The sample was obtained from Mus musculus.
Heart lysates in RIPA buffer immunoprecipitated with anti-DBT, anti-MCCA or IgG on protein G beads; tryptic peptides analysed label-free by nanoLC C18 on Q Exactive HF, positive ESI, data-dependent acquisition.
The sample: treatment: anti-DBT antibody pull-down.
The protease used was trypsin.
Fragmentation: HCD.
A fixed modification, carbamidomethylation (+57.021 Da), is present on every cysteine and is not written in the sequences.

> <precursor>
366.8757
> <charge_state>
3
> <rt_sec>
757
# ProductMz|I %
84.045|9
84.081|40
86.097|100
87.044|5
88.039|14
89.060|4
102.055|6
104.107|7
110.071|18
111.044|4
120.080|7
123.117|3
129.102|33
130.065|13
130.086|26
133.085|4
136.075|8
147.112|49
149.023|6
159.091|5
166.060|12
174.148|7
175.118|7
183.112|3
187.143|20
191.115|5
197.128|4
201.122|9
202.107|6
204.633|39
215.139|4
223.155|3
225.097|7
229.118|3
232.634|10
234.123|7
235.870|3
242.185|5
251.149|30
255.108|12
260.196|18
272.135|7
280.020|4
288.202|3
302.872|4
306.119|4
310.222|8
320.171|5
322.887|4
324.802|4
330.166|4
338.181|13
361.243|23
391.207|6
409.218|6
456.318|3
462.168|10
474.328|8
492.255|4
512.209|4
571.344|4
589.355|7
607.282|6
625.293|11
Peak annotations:
147.112	y1 +K
260.196	y2 +L
361.243	y3 +T
474.328	y4 +L
589.355	y5 +D
251.149	b2 +IH
338.181	b3 +S
409.218	b4 +A
625.293	b6 +TD
129.102	y1-H2O
130.086	y1-NH3
242.185	y2-H2O
456.318	y4-H2O
571.344	y5-H2O
320.171	b3-H2O
391.207	b4-H2O
492.255	b5-H2O
607.282	b6-H2O
223.155	a2
187.143	internal-LT-CO
197.128	internal-LT-H2O
201.122	internal-DL-CO
215.139	internal-LT
225.097	internal-HS
229.118	internal-DL
330.166	internal-TDL
84.081	Imm-K-NH3
86.097	Imm-L/I
88.039	Imm-D
110.071	Imm-H
Possible identities:
1. IHSATDLTLK 0.99
PTMs: none; Chemical formula: C48H83N13O16; Monoisotopic mass: 1097.6081 Da; Intensity explained: 66%; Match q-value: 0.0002; Source protein: Heat shock 70 kDa protein 12B (Hspa12b, Q9CZJ2); Location: 147-156; Precursor neutral mass: 1097.605 Da; Order not fixed by the main ion series: I1-H2